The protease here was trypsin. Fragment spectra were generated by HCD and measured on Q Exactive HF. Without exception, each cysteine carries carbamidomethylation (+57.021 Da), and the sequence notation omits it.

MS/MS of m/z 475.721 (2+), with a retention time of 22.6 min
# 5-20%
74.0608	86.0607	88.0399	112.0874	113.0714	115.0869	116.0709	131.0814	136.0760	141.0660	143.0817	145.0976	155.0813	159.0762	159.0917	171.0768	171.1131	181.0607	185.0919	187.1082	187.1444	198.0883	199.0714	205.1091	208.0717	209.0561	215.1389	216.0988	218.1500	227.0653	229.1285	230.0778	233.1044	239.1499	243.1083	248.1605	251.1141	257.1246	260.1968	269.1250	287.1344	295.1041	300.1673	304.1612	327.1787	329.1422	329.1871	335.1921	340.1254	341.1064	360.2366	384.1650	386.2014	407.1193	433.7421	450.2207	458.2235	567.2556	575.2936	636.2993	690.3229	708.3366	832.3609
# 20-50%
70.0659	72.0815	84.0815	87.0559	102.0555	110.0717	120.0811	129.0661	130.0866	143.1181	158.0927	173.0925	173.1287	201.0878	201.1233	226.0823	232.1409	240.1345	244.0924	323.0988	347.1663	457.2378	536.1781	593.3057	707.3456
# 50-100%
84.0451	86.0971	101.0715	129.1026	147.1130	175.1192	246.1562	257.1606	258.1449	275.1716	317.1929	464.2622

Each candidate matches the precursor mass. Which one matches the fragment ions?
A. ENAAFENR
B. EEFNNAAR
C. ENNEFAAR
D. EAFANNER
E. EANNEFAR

Candidate C.

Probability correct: 0.99
Annotation: 317.1929 y3, 175.1192 y1, 464.2622 y4, 84.0451 Imm-E-H2O, 246.1562 y2, 102.0555 a1, 226.0823 b2-H2O, 87.0559 Imm-N, 707.3456 y6, 593.3057 y5, 244.0924 b2, 158.0927 y1-NH3, 120.0811 Imm-F, 340.1254 b3-H2O, 216.0988 a2, 229.1285 y2-NH3, 112.0874 Imm-R-NH3, 575.2936 y5-H2O, 227.0653 b2-NH3, 341.1064 b3-NH3, 690.3229 y6-NH3, 300.1673 y3-NH3